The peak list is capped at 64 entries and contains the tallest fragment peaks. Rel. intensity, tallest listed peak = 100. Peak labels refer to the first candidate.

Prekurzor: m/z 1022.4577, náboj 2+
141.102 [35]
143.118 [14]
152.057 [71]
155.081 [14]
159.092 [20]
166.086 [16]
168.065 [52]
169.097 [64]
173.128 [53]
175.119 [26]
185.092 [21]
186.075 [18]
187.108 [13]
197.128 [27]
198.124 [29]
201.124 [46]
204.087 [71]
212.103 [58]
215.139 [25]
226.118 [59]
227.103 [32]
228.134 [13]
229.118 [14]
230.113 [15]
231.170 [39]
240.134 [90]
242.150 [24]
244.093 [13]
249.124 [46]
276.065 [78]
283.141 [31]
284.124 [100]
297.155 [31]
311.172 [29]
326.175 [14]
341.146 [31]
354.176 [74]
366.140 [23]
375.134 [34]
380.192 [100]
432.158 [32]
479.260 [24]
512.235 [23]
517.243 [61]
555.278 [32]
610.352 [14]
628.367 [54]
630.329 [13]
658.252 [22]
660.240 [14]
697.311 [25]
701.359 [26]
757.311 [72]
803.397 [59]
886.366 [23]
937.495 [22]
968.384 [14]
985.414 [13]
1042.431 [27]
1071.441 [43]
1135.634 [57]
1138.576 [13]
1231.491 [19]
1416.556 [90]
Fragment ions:
- 231.170: y2+ +VI
- 628.367: y7+
- 276.065: b2+ +DC[Carbamidomethyl]
- 375.134: b3+ +V
- 432.158: b4+ +G
- 658.252: b6+ +PE
- 757.311: b7+ +V
- 886.366: b8+ +E
- 1071.441: b10+ +NA
- 1416.556: b13+ +C[Carbamidomethyl]AN
- 610.352: y7-H2O+
- 212.103: internal AGT-H2O
- 230.113: internal AGT
- 240.134: internal PAA
- 283.141: internal ANP
- 284.124: internal GPE
- 297.155: internal PAAG
- 354.176: internal ANPA
Rank 1: DC[Carbamidomethyl]VGPEVENAC[Carbamidomethyl]ANPAAGTVI (near certain, 99%)
Modifications: carbamidomethylation on C2 and carbamidomethylation on C11
Chemical formula: C83H134N24O32S2
Precursor error: -1.4 ppm
Cleavages seen: 9 of 19

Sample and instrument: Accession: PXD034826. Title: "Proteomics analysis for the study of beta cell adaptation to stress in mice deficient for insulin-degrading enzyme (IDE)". Sample origin: Mus musculus. Recorded for this sample: strain: NOD; material: pancreatic islets. Enzyme used for proteolysis: trypsin. The instrument used was timsTOF. Fragments with a clear isotope pattern were recalculated as singly charged ions.